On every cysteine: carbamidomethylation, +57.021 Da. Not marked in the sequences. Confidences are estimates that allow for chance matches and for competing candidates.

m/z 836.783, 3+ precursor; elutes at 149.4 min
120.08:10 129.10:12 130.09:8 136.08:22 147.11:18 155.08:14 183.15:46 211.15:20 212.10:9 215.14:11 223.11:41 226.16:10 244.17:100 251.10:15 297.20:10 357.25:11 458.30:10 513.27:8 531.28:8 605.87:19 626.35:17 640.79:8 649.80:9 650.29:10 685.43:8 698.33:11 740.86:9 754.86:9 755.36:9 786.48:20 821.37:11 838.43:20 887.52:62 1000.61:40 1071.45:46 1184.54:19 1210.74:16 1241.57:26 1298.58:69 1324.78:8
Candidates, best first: {"SYAGGRGSYGDLGGPIITTQVTIPK": "99%"}
Mods: none | Elemental formula: C111H178N30O36 | Theoretical neutral mass: 2507.3020 Da | Species: Homo sapiens | Precursor neutral mass: 2507.327 Da | Order not shown by the fragments: S1-Y2, A3-D11, Q20-V21
Ion assignments:
120.08 10 ?
129.10 12 y1-H2O
130.09 8 y1-NH3
136.08 22 imm(Y)
147.11 18 y1
155.08 14 int. GP
183.15 46 int. PI-CO
211.15 20 int. PI
212.10 9 int. GGP
215.14 11 int. IT
223.11 41 a2
226.16 10 y2-H2O
244.17 100 y2
251.10 15 b2
297.20 10 ?
357.25 11 y3
458.30 10 y4
513.27 8 ?
531.28 8 ?
605.87 19 y11++
626.35 17 ?
640.79 8 b14-H2O++
649.80 9 b14++
650.29 10 b14++ 13C
685.43 8 y6
698.33 11 b15++
740.86 9 ?
754.86 9 b16++
755.36 9 b16++ 13C
786.48 20 y7
821.37 11 ?
838.43 20 ?
887.52 62 y8
1000.61 40 y9
1071.45 46 b11
1184.54 19 b12
1210.74 16 y11
1241.57 26 b13
1298.58 69 b14
1324.78 8 y13

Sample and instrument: The sample material stems from Homo sapiens. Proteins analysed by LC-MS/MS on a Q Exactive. Recorded for this sample: method: Q Exactive, LC-MS/MS. The fragments were produced by HCD.